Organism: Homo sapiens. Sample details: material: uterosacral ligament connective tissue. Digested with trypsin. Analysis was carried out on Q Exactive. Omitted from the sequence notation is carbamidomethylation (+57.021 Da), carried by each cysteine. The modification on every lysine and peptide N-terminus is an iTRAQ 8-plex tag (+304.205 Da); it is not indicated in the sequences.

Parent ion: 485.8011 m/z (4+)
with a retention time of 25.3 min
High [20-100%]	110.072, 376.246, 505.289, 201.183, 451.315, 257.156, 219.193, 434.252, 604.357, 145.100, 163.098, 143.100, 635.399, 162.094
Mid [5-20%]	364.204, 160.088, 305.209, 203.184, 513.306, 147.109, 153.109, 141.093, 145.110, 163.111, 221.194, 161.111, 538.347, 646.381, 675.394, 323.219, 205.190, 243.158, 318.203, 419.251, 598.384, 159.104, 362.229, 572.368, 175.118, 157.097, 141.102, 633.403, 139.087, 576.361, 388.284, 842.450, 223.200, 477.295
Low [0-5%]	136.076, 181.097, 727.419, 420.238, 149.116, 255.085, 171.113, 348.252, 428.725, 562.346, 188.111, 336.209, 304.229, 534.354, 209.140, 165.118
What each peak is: 305.209 tag ion, 318.203 y3++, 434.252 b1, 451.315 y1, 477.295 a2, 505.289 b2, 534.354 y4++, 538.347 y2, 576.361 a3, 604.357 b3, 633.403 y6++, 635.399 y3, 675.394 b4
Hits: {"EAVAPTKPSK": "confident"}
Calculated mass: 1939.1870 Da | Share of listed intensity explained: 25% | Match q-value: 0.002 | From protein: Filamin-A (FLNA, P21333) | Residues: 1060-1069 | Protein's organism: Homo sapiens | Measured neutral mass: 1939.175 Da | Order not shown by the fragments: P5-T6